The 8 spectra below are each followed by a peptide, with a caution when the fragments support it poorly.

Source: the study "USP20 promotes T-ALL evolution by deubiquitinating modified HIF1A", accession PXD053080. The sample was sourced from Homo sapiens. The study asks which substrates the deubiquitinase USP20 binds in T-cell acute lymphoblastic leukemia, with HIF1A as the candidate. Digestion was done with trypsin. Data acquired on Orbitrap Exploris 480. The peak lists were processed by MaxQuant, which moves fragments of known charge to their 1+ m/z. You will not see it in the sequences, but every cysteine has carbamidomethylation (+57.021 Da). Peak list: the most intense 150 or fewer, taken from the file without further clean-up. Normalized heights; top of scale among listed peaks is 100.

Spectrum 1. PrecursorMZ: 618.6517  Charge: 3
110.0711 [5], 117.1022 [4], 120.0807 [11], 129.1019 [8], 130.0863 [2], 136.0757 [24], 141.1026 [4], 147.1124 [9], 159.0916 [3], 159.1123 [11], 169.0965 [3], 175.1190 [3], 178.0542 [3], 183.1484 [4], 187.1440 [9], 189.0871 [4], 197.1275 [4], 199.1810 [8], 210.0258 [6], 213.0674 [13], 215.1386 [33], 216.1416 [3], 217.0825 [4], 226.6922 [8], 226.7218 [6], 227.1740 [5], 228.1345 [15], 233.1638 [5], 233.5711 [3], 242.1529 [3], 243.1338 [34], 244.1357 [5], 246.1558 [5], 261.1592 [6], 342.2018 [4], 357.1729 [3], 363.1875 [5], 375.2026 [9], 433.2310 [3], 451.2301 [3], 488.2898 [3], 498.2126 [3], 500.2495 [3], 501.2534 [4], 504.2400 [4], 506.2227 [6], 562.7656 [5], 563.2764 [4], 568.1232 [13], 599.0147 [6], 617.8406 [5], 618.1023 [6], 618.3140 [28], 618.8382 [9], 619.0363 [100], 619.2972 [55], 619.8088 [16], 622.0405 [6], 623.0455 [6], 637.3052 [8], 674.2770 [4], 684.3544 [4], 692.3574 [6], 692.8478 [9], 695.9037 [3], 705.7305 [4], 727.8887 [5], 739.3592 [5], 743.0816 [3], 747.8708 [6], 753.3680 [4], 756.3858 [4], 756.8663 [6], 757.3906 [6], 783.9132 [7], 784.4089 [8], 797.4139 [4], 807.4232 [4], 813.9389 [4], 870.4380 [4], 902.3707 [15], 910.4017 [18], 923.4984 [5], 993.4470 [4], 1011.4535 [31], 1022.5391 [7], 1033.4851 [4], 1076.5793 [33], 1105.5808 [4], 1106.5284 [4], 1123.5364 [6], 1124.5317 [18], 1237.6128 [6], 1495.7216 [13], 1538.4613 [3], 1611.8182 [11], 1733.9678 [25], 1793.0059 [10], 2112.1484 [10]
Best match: LEVQFIITGTN(+0.98)HHSEK
Match probability: 0.95
Backbone bonds with an ion: 11 of 15
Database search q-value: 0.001
Labelled peaks:
| m/z | ion |
|---|---|
| 110.0711 | imm H |
| 120.0807 | imm F |
| 129.1019 | y1-18 |
| 130.0863 | y1-17 |
| 147.1124 | y1 |
| 215.1386 | a2 |
| 216.1416 | a2 isotope |
| 243.1338 | b2 |
| 244.1357 | b2 isotope |
| 342.2018 | b3 |
| 363.1875 | y3 |
| 375.2026 | int VQF |
| 488.2898 | int VQFI |
| 500.2495 | y4 |
| 506.2227 | y9^2+ |
| 562.7656 | y10^2+ |
| 637.3052 | y5 |
| 692.8478 | y12^2+ |
| 747.8708 | y13-18^2+ |
| 756.8663 | y13^2+ |
| 797.4139 | y14-18^2+ |
| 910.4017 | y8 |
| 993.4470 | y9-18 |
| 1011.4535 | y9 |
| 1106.5284 | y10-18 |
| 1124.5317 | y10 |
| 1237.6128 | y11 |
| 1495.7216 | y13-17 |
| 1611.8182 | y14 |

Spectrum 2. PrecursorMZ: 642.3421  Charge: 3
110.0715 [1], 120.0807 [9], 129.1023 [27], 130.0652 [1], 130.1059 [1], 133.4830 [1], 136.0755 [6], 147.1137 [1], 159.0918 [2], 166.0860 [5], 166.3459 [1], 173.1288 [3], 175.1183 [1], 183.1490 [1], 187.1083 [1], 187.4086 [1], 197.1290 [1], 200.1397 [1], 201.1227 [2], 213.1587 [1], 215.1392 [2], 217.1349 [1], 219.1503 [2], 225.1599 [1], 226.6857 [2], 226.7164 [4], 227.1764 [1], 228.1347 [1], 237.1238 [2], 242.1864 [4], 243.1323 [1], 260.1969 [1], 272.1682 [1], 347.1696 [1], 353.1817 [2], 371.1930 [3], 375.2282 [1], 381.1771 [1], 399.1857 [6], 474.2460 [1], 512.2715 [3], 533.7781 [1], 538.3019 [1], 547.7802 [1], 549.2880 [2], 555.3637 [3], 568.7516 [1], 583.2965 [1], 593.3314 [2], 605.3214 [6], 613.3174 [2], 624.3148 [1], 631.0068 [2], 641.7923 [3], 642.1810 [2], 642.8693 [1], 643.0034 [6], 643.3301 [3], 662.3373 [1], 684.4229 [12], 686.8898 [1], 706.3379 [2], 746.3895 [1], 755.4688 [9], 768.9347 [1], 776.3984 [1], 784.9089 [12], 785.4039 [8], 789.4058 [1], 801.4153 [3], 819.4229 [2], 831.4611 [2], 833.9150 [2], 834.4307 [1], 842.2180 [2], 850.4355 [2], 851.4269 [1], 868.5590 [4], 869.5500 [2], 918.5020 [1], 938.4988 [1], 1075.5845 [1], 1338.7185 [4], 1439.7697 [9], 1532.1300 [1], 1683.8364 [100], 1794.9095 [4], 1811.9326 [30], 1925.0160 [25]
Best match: unidentified

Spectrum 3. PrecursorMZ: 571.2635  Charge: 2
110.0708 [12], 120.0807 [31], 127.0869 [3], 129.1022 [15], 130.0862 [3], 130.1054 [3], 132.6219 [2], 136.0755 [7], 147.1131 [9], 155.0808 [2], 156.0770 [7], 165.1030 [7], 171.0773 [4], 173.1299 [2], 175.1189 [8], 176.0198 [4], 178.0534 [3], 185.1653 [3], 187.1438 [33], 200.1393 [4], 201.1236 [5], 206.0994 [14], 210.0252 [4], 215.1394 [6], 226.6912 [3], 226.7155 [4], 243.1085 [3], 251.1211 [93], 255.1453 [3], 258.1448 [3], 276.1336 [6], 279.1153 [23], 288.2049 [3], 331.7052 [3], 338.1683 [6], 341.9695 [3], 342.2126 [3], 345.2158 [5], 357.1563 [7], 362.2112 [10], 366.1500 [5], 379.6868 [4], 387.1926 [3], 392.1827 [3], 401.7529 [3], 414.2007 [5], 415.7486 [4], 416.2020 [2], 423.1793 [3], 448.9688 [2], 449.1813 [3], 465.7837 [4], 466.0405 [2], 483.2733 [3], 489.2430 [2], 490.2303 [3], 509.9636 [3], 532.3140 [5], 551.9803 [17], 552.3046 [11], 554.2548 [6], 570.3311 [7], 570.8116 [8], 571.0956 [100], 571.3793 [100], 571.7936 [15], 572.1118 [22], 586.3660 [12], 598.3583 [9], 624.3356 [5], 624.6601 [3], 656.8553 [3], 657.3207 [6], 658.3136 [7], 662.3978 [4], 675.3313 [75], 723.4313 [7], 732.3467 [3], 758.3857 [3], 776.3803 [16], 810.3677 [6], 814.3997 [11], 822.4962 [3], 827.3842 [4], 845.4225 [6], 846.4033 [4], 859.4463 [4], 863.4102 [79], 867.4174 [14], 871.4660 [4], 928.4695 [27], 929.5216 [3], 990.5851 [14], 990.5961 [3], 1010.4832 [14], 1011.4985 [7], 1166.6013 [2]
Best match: MFSTPTDNTK
Match probability: 0.99
Backbone bonds with an ion: 5 of 9
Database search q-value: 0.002
Peptide ends: one end was not made by the enzyme
Labelled peaks:
| m/z | ion |
|---|---|
| 120.0807 | imm F |
| 129.1022 | y1-18 |
| 130.0862 | y1-17 |
| 130.1054 | y1-18 isotope |
| 147.1131 | y1 |
| 251.1211 | a2 |
| 279.1153 | b2 |
| 338.1683 | y6^2+ |
| 366.1500 | b3 |
| 379.6868 | y7-18^2+ |
| 449.1813 | b4-18 |
| 657.3207 | y6-18 |
| 658.3136 | y6-17 |
| 675.3313 | y6 |
| 776.3803 | y7 |
| 863.4102 | y8 |
| 1010.4832 | y9 |

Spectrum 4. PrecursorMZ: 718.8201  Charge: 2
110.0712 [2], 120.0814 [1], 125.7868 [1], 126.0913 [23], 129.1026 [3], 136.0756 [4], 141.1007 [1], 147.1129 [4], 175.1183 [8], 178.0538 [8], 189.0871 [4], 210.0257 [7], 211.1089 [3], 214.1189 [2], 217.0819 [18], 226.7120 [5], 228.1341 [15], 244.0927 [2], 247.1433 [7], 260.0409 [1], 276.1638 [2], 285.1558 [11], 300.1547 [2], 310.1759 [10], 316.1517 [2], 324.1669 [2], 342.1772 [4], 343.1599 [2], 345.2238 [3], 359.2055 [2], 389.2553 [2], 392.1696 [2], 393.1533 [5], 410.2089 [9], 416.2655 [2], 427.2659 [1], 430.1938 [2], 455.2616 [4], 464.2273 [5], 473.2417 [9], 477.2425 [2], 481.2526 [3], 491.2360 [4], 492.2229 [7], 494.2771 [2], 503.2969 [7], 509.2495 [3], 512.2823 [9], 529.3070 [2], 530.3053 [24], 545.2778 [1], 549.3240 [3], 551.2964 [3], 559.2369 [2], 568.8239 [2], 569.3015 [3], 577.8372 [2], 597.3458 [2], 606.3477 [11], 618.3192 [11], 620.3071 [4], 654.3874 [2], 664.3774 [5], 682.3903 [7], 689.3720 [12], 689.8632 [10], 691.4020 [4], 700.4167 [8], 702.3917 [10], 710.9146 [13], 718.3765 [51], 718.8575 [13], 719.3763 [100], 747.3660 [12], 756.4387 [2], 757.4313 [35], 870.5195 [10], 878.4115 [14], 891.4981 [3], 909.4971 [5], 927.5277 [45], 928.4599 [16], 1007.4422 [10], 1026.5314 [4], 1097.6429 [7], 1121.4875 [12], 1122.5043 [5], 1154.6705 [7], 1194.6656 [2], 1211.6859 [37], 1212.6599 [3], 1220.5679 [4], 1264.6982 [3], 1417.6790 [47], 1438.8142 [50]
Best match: SEVNEMEN(+0.98)NLTR
Match probability: 0.95
Backbone bonds with an ion: 10 of 11
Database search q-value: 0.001
Labelled peaks:
| m/z | ion |
|---|---|
| 175.1183 | y1 |
| 189.0871 | a2 |
| 217.0819 | b2 |
| 276.1638 | y2 |
| 316.1517 | b3 |
| 389.2553 | y3 |
| 430.1938 | b4 |
| 503.2969 | y4 |
| 559.2369 | b5 |
| 618.3192 | y5 |
| 747.3660 | y6 |
| 878.4115 | y7 |
| 1007.4422 | y8 |
| 1121.4875 | y9 |
| 1220.5679 | y10 |

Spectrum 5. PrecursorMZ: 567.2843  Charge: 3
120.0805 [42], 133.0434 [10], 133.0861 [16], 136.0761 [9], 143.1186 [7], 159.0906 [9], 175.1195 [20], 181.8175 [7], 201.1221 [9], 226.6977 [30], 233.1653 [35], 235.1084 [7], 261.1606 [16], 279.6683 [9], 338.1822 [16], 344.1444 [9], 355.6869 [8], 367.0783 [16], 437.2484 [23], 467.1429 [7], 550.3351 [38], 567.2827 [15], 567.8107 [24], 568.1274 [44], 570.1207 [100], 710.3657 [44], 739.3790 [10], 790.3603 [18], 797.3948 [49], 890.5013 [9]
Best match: FIDDLADLSCLVYR
Match probability: 0.99
Backbone bonds with an ion: 8 of 13
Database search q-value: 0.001
Peptide ends: one end was not made by the enzyme
Labelled peaks:
| m/z | ion |
|---|---|
| 120.0805 | imm F |
| 133.0434 | imm C(cam) |
| 136.0761 | imm Y |
| 175.1195 | y1 |
| 201.1221 | int LS |
| 233.1653 | a2 |
| 261.1606 | b2 |
| 338.1822 | y2 |
| 344.1444 | int IDD |
| 355.6869 | y5^2+ |
| 437.2484 | y3 |
| 550.3351 | y4 |
| 567.2827 | precursor^3+ |
| 710.3657 | y5 |
| 790.3603 | b7 |
| 797.3948 | y6 |

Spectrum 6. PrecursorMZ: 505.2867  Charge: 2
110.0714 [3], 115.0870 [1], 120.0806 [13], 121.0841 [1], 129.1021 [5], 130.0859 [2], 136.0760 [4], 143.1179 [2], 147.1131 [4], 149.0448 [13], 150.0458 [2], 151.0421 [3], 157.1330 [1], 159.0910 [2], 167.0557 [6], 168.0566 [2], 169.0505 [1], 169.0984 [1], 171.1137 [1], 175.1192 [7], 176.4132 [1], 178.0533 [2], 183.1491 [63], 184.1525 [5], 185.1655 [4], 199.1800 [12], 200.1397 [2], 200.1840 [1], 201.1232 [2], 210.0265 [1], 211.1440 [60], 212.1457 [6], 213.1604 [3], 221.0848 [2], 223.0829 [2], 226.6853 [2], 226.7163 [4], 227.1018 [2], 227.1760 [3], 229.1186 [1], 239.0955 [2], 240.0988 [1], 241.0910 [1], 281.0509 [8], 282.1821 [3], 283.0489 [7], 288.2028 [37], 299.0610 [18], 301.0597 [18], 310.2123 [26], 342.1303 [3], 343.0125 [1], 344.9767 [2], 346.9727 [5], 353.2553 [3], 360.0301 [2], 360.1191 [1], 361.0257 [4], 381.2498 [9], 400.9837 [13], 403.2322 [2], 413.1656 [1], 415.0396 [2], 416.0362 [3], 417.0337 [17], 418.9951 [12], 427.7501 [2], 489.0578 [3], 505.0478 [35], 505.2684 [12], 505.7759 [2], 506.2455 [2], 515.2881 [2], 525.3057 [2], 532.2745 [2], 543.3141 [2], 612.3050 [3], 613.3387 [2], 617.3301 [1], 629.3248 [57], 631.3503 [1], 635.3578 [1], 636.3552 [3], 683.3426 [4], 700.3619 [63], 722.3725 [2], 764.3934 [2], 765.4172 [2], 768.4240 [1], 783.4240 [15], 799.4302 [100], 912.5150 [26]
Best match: PLVAPEDLR
Match probability: 0.99
Backbone bonds with an ion: 8 of 8
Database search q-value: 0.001
Peptide ends: one end was not made by the enzyme
Labelled peaks:
| m/z | ion |
|---|---|
| 143.1179 | int VA-28 |
| 169.0984 | int AP |
| 171.1137 | int VA |
| 175.1192 | y1 |
| 183.1491 | a2 |
| 184.1525 | a2 isotope |
| 185.1655 | int LV-28 |
| 201.1232 | int DL-28 |
| 211.1440 | b2 |
| 212.1457 | b2 isotope |
| 213.1604 | int LV |
| 227.1018 | int PE |
| 229.1186 | int DL |
| 288.2028 | y2 |
| 310.2123 | b3 |
| 342.1303 | int PED |
| 353.2553 | a4 |
| 381.2498 | b4 |
| 403.2322 | y3 |
| 413.1656 | int APED |
| 532.2745 | y4 |
| 612.3050 | y5-17 |
| 629.3248 | y5 |
| 683.3426 | y6-17 |
| 700.3619 | y6 |
| 722.3725 | b7 |
| 799.4302 | y7 |
| 912.5150 | y8 |

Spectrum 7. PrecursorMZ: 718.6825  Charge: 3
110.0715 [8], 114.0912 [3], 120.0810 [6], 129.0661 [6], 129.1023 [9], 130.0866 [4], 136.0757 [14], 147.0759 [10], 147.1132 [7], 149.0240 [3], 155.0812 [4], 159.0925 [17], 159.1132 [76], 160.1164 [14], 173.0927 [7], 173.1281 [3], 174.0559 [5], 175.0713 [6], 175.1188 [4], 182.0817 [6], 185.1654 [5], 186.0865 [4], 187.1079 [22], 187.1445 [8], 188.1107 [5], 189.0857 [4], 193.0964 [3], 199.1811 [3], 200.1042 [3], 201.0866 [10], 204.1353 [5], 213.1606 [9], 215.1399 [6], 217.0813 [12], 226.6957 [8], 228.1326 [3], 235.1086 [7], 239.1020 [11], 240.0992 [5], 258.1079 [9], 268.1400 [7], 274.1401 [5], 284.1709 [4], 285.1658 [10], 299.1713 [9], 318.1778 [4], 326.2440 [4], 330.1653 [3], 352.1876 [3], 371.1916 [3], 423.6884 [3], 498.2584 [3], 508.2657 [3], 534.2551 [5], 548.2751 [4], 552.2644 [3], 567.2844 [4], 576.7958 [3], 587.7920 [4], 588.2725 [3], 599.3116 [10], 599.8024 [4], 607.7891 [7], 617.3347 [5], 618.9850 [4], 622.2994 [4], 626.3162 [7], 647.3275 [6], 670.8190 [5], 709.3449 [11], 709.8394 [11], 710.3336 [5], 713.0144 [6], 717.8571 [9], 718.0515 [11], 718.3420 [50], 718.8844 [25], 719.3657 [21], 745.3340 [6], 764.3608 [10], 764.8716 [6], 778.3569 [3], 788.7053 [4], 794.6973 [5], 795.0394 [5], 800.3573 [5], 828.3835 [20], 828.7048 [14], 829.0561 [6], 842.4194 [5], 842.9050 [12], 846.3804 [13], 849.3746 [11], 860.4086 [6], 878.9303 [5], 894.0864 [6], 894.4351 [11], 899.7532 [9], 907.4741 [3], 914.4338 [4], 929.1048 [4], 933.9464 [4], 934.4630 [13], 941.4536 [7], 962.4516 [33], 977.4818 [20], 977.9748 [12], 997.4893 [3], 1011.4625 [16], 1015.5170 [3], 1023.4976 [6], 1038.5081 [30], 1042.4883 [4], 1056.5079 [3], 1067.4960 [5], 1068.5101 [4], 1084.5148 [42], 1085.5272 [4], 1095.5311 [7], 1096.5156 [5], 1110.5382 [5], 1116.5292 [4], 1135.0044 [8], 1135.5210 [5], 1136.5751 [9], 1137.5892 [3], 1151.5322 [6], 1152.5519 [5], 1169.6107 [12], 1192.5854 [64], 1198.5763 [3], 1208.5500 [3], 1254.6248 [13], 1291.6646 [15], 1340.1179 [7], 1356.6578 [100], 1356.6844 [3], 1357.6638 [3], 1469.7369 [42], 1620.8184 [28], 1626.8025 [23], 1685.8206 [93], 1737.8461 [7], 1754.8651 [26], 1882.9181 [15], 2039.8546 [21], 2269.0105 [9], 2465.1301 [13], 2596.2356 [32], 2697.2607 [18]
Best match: AEAQQVEALPGPSLDQWHR with a sodium ion in place of a proton (+21.982 Da); the site is not settled
Match probability: 0.90
Labelled peaks:
| m/z | ion |
|---|---|
| 110.0715 | imm H |
| 159.0925 | imm W |
| 173.0927 | a2 |
| 175.1188 | y1 |
| 201.0866 | b2 |
| 498.2584 | y3 |
| 548.2751 | y9^2+ |
| 587.7920 | y10-18^2+ |
| 626.3162 | y4 |
| 713.0144 | precursor-17^3+ |
| 764.3608 | y13^2+ |
| 849.3746 | b8 |
| 934.4630 | a9 |
| 941.4536 | y7 |
| 962.4516 | b9 |
| 977.4818 | y17^2+ |
| 977.9748 | y17^2+ isotope |
| 1038.5081 | y8 |
| 1042.4883 | b10-17 |
| 1095.5311 | y9 |
| 1116.5292 | b11 |
| 1192.5854 | y10 |
| 1626.8025 | y14 |
| 1737.8461 | y15-17 |
| 1754.8651 | y15 |
| 1882.9181 | y16 |

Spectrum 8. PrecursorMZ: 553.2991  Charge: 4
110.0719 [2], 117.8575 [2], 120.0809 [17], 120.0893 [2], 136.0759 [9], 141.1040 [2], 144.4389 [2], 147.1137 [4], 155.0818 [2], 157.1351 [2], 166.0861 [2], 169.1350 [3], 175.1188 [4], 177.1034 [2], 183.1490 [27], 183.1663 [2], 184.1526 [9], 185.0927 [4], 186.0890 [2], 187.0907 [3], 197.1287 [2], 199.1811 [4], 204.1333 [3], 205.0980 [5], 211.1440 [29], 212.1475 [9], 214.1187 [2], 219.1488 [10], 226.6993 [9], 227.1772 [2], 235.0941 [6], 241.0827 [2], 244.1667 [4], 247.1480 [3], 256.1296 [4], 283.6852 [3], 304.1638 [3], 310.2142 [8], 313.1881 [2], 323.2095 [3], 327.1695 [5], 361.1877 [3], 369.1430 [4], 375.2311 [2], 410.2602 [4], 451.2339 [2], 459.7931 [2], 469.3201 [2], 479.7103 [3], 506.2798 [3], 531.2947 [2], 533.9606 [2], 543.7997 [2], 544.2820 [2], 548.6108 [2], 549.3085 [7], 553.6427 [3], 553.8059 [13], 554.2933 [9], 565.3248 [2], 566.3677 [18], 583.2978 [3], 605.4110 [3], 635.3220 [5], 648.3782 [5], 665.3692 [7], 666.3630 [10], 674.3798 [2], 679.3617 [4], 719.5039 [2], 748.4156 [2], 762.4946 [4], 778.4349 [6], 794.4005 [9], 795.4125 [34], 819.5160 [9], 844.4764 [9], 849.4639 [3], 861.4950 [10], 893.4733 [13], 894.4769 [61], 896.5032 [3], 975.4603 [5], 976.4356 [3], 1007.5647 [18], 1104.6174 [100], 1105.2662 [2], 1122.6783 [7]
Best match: AIHNFYDNIGFVGPVPPKPK
Match probability: 0.90
Backbone bonds with an ion: 9 of 19
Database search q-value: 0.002
Peptide ends: one end was not made by the enzyme
Labelled peaks:
| m/z | ion |
|---|---|
| 110.0719 | imm H |
| 120.0809 | imm F |
| 136.0759 | imm Y |
| 147.1137 | y1 |
| 157.1351 | a2 |
| 244.1667 | y2 |
| 283.6852 | y5^2+ |
| 410.2602 | y8^2+ |
| 459.7931 | y9^2+ |
| 469.3201 | y4 |
| 479.7103 | b8-17^2+ |
| 566.3677 | y5 |
| 583.2978 | b5 |
| 762.4946 | y7 |
| 819.5160 | y8 |
| 1122.6783 | y11 |